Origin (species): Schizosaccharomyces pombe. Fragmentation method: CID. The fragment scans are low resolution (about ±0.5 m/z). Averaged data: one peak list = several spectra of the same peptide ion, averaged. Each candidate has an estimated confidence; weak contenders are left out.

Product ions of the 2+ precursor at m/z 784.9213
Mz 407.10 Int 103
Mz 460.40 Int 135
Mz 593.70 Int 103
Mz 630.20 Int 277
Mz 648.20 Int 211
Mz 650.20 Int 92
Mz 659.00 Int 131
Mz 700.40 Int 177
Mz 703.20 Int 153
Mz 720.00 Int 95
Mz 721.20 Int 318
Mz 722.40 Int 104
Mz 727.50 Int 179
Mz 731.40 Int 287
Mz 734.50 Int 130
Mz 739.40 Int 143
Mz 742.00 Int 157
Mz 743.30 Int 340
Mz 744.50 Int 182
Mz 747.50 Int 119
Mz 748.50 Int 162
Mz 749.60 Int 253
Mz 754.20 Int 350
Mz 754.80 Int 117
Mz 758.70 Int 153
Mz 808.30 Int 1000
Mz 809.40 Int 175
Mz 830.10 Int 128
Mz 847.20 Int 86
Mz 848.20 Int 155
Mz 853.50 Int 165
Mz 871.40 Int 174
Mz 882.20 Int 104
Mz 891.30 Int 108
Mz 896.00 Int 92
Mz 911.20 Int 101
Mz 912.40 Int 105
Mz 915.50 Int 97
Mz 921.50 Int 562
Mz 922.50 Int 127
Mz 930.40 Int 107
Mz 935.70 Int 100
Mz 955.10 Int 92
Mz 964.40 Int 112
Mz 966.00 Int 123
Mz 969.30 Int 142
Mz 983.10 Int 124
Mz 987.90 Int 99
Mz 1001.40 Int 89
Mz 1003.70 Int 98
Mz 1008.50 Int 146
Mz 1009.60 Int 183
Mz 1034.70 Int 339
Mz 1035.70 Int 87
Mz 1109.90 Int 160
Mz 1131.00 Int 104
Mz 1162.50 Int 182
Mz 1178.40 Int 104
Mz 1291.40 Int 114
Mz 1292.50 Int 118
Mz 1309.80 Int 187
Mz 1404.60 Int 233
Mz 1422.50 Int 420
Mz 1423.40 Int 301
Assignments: 460.40 is y4 | 721.20 is y6 +C(+57.02)T | 808.30 is y7 +S | 921.50 is y8 +L | 1034.70 is y9 +L | 1162.50 is y10 +Q | 407.10 is b4 | 648.20 is b6 +QL | 848.20 is b8 +LS | 1008.50 is b9 +C(+57.02) | 1422.50 is b13 | 703.20 is y6-H2O | 630.20 is b6-H2O | 743.30 is b7-H2O | 1178.40 is b11-H2O | 1292.50 is b12-NH3 | 1404.60 is b13-H2O | 809.40 is y7 isotope | 922.50 is y8 isotope | 1035.70 is y9 isotope | 1423.40 is b13 isotope
Shortlist: {"SFATQLLSC(+57.02)TSLLK": "very strong, 99%"}
Calculated mass: 1567.8280 Da; Protein match: Serine/threonine-protein kinase ppk15 (ppk15, Q9P6P3); Location: 236-249; Order not fixed by the main ion series: S1-T4, S11-L13